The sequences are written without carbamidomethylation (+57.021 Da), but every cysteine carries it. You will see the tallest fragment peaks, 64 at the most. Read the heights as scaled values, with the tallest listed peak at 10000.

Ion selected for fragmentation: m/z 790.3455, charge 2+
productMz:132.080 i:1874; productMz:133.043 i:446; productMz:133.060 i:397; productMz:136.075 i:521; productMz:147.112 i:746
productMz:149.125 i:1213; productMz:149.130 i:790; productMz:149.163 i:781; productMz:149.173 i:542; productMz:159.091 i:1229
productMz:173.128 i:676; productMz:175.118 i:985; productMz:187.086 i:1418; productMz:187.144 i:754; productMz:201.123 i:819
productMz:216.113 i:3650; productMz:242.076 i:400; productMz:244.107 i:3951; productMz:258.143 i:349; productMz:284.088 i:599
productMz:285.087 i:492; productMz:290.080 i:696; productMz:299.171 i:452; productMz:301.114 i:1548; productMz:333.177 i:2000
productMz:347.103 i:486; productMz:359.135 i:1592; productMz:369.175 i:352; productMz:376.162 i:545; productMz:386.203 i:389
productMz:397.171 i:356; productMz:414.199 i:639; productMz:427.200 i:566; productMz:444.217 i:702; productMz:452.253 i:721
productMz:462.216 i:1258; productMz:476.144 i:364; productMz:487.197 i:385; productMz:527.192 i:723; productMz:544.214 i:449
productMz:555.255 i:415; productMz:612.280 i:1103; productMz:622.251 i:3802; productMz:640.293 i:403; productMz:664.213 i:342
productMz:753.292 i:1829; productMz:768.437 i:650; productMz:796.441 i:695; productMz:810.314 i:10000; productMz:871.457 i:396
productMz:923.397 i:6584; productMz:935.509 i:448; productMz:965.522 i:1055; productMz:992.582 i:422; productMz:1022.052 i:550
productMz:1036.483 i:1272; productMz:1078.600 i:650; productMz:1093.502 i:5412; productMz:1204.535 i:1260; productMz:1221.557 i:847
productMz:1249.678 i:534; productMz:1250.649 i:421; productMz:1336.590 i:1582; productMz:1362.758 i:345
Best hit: GWDQGLLGMCEGEK (confident, 99%)
PTMs: only the fixed ones
Calculated mass: 1578.6807 Da
Matched intensity: 69%
Bond coverage: 11 of 13
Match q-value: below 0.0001
Taxon: Homo sapiens
Assigned peaks: imm. C(cam) (133.04); y1 (147.11); imm. W (159.09); a2 (216.11); b2 (244.11); y2-18 (258.14); int. CE (290.08); int. QGL (299.17); int. DQG (301.11); y3 (333.18); int. CEG (347.10); b3 (359.14); int. DQGL (414.20); y4 (462.22); int. CEGE (476.14); b4 (487.20); b5-17 (527.19); b5 (544.21); y5 (622.25); y6 (753.29); y7 (810.31); y8 (923.40); y9 (1036.48); y10 (1093.50); y11-17 (1204.54); y11 (1221.56); y12 (1336.59)

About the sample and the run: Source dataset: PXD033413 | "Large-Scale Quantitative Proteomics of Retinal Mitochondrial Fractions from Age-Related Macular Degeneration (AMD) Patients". Taxonomy: Homo sapiens. Sample details: material: retinal pigment epithelium, organelle-enriched fraction; clinical group: no AMD (Minnesota Grading System stage 1). Proteolytic enzyme: trypsin. Note that the instrument was Orbitrap Fusion Lumos.